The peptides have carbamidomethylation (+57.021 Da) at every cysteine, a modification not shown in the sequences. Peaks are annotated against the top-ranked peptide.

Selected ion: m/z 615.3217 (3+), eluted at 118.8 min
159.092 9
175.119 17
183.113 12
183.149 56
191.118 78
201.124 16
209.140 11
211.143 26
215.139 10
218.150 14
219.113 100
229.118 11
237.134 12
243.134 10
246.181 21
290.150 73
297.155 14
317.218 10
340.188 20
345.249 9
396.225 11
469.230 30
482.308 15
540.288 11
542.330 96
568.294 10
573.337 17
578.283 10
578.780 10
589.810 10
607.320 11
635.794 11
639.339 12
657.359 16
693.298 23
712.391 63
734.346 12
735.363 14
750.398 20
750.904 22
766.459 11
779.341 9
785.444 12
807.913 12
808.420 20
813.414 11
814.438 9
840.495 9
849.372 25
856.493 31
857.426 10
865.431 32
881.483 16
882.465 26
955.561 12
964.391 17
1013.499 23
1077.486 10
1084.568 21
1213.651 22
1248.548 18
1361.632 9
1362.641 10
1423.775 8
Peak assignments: 246.181 = y(2) +VK, 317.218 = y(3) +A, 542.330 = y(5) +PQ, 657.359 = y(6) +D, 785.444 = y(7) +K, 856.493 = y(8) +A, 955.561 = y(9) +V, 1213.651 = y(11) +EE, 607.320 = y(11)++, 1423.775 = y(13) +PI, 712.391 = y(13)++, 219.113 = b(2) +FA, 290.150 = b(3) +A, 639.339 = y(6)-H2O, 191.118 = a(2), 183.149 = internal-PI-CO, 211.143 = internal-PI, 215.139 = internal-IE-CO, 243.134 = internal-IE, 297.155 = internal-PQA, 340.188 = internal-PIE, 396.225 = internal-PQAV, 469.230 = internal-PIEE, 568.294 = internal-PIEEV
Likeliest peptide: FAAMPIEEVAKDPQAVK
ID confidence: 90%
Modified residues: none
Elemental formula: C83H134N20O25S
Theoretical neutral mass: 1842.9550 Da
Precursor error: -6.3 ppm
Explained intensity: 56%
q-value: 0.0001
Probably co-isolated: IDDYRDALDNGLHVVK, charge 3, m/z 614.98; its peaks: 229.118 = b(2), 345.249 = y(3), 482.308 = y(4), 766.459 = y(7), 849.372 = b(7), 881.483 = y(8), 1077.486 = b(9), 1248.548 = b(11), 1361.632 = b(12)

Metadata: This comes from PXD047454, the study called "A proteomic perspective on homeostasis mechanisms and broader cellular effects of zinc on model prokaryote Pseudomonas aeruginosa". Species of origin: Pseudomonas aeruginosa PAO1. The digest was prepared with trypsin. Note that the instrument was Q Exactive.